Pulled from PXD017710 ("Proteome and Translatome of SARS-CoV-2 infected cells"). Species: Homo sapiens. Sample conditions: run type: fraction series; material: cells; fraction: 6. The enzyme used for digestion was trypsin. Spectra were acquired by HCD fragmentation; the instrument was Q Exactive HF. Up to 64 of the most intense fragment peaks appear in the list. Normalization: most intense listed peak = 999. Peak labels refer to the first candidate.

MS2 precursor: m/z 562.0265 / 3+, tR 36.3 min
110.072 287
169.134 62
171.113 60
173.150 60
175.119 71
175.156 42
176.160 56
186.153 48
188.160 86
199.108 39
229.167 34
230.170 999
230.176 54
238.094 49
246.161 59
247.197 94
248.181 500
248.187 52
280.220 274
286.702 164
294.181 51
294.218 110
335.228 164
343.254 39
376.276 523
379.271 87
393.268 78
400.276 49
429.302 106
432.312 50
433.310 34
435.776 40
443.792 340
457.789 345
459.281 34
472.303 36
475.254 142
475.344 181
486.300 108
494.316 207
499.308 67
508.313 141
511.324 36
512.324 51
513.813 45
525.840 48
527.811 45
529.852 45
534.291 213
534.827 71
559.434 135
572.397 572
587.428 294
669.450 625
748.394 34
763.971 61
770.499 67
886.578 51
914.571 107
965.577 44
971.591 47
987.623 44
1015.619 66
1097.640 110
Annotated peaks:
376.276 → y1
475.344 → y2
572.397 → y3
286.702 → y3++
669.450 → y4
335.228 → y4++
770.499 → y5
1097.640 → y8
587.428 → b1
294.218 → b1++
393.268 → b3++
914.571 → b4
457.789 → b4++
1015.619 → b5
508.313 → b5++
499.308 → b5-H2O++
559.434 → a1
886.578 → a4
987.623 → a5
171.113 → PT-CO internal
199.108 → PT internal
294.181 → PPV internal
230.170 → cleaved tag
Hits:
1) [TMT6plex]-K[TMT6plex]PTETPPVK[TMT6plex] (confidence 0.99)
Elemental formula: C69[13C]12H137N14[15N]3O20
Monoisotopic mass: 1683.0539 Da
Mass error: +2.2 ppm
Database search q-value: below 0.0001
Protein: Transforming acidic coiled-coil-containing protein 2 (TACC2, O95359)
Position in protein: 2143-2151
Taxon: Homo sapiens